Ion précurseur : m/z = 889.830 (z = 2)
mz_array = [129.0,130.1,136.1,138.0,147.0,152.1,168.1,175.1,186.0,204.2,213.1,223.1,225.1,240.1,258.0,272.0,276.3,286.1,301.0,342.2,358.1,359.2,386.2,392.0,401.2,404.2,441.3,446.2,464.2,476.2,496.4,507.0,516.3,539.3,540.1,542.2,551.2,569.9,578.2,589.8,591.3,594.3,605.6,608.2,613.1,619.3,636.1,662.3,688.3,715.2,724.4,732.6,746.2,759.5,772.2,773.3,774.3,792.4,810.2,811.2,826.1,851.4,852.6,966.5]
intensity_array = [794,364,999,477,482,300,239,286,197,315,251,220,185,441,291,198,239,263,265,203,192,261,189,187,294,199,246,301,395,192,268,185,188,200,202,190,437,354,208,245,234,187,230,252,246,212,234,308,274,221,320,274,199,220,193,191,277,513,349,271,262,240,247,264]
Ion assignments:
| m/z | ion |
|---|---|
| 147.0 | y1 |
| 464.2 | y4 |
| 551.2 | y5 |
| 688.3 | y6 |
| 851.4 | y7 |
| 966.5 | y8 |
| 240.1 | b2 |
| 129.0 | y1-H2O |
| 359.2 | y3-H2O |
| 446.2 | y4-H2O |
| 223.1 | b2-NH3 |
| 386.2 | b3-NH3 |
| 715.2 | b6-H3PO4 |
| 542.2 | a4 |
| 136.1 | imm. Y |
Proposed peptide: [Ammonia-loss]-QQYS[Phospho]DQDYHSSTEK (confidence 85%) or [Ammonia-loss]-QQY[Phospho]SDQDYHSSTEK (confidence 10%)
The fragments leave the site open.
Elemental formula: C71H100N19O33P
Explained intensity: 31%
Observed mass: 1777.645 Da

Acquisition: The sample comes from Mus musculus. For these measurements the instrument was Orbitrap Fusion Lumos. Fragments were measured at unit resolution, so match them within 0.5 m/z.